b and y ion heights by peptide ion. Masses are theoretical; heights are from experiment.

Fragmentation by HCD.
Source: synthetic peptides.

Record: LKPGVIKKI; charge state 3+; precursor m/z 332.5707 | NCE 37
132.102 175 y(1)
242.186 999 b(2)
251.192 19 y(4)++
260.197 920 y(2)
329.237 33 y(6)++
339.239 496 b(3)
368.758 25 b(7)++
377.763 108 y(7)++
388.292 617 y(3)
495.329 156 b(5)
501.376 122 y(4)
600.444 37 y(5)
657.466 189 y(6)
754.519 51 y(7)

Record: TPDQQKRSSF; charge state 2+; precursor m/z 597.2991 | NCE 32
314.135 163 b(3)
496.251 238 y(4)
498.249 327 y(8)++
546.775 999 y(9)++
624.346 215 y(5)
752.405 232 y(6)
880.464 223 y(7)
995.490 335 y(8)

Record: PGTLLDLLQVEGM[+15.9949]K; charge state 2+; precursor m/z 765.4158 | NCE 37
147.113 165 y(1)
155.081 481 b(2)
256.129 999 b(3)
294.148 69 y(2)
369.213 345 b(4)
480.212 189 y(4)
482.297 116 b(5)
597.324 225 b(6)
707.339 73 y(6)
710.408 54 b(7)
820.423 105 y(7)
823.492 53 b(8)
933.507 109 y(8)
951.551 38 b(9)
1048.534 127 y(9)
1161.618 96 y(10)

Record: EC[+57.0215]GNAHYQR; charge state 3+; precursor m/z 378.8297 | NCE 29
175.119 215 y(1)
302.154 414 y(4)++
303.178 157 y(2)
337.672 344 y(5)++
394.694 155 y(6)++
423.204 999 y(7)++
466.241 679 y(3)
503.220 130 y(8)++
603.300 328 y(4)
674.337 170 y(5)

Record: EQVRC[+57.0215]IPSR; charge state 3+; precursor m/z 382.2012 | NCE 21
175.119 45 y(1)
180.106 87 y(3)++
258.108 17 b(2)
262.151 26 y(2)
337.158 12 b(5)++
359.204 999 y(3)
393.700 3 b(6)++
394.713 173 y(6)++
444.248 190 y(7)++
472.288 16 y(4)
508.277 39 y(8)++
632.318 16 y(5)
673.309 32 b(5)
786.393 11 b(6)

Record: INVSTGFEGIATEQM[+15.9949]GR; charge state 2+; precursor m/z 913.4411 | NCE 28
175.119 23 y(1)
228.134 967 b(2)
232.140 89 y(2)
327.203 398 b(3)
379.176 79 y(3)
414.235 126 b(4)
507.234 174 y(4)
515.282 27 b(5)
572.304 73 b(6)
636.277 240 y(5)
656.304 23 y(12)++
706.827 50 y(13)++
719.372 118 b(7)
737.325 460 y(6)
750.343 136 y(14)++
799.878 151 y(15)++
808.362 999 y(7)
848.415 163 b(8)
856.899 53 y(16)++
905.436 141 b(9)
921.446 172 y(8)
978.467 825 y(9)
1018.520 130 b(10)
1107.510 500 y(10)
1254.578 233 y(11)
1311.600 507 y(12)
1412.647 244 y(13)
1499.679 331 y(14)
1598.748 45 y(15)

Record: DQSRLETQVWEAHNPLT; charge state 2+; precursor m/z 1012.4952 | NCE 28
120.066 2 y(1)
233.150 10 y(2)
244.093 4 b(2)
330.202 91 y(3)
444.245 78 y(4)
487.226 11 b(4)
529.267 11 b(9)++
581.304 66 y(5)
600.310 7 b(5)
622.307 15 b(10)++
652.341 52 y(6)
686.828 28 b(11)++
722.347 21 b(12)++
729.353 32 b(6)
781.384 32 y(7)
790.876 232 b(13)++
830.400 17 b(7)
847.898 999 b(14)++
890.952 8 y(15)++
896.424 111 b(15)++
952.966 256 b(16)++
954.982 90 y(16)++
958.459 36 b(8)
967.463 45 y(8)
1057.527 89 b(9)
1066.532 9 y(9)
1243.607 39 b(10)
1295.638 9 y(11)
1372.649 50 b(11)
1443.686 53 b(12)
1580.745 8 b(13)

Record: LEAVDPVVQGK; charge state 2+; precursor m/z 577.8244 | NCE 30
147.113 104 y(1)
204.134 77 y(2)
243.134 999 b(2)
314.171 601 b(3)
332.193 187 y(3)
371.708 34 y(7)++
413.239 55 b(4)
431.261 163 y(4)
528.266 76 b(5)
530.330 20 y(5)
625.319 18 b(6)
627.382 875 y(6)
724.388 31 b(7)
742.409 577 y(7)
841.478 268 y(8)
912.515 721 y(9)
1041.557 98 y(10)

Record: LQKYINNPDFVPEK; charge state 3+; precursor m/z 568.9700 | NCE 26
147.113 63 y(1)
242.150 193 b(2)
276.155 14 y(2)
370.245 30 b(3)
373.208 775 y(3)
380.721 95 b(6)++
416.216 999 y(7)++
437.743 101 b(7)++
472.277 119 y(4)
486.269 10 b(8)++
530.259 9 y(9)++
533.308 58 b(4)
543.783 55 b(9)++
617.317 39 b(10)++
619.345 237 y(5)
646.392 75 b(5)
666.851 5 b(11)++
668.333 4 y(11)++
715.377 5 b(12)++
732.380 351 y(12)++
734.372 243 y(6)
760.435 246 b(6)
779.899 22 b(13)++
796.409 111 y(13)++
831.425 967 y(7)
874.478 158 b(7)
945.468 52 y(8)
1059.510 22 y(9)
1086.558 14 b(9)
1172.595 13 y(10)
1233.626 9 b(10)
1335.658 6 y(11)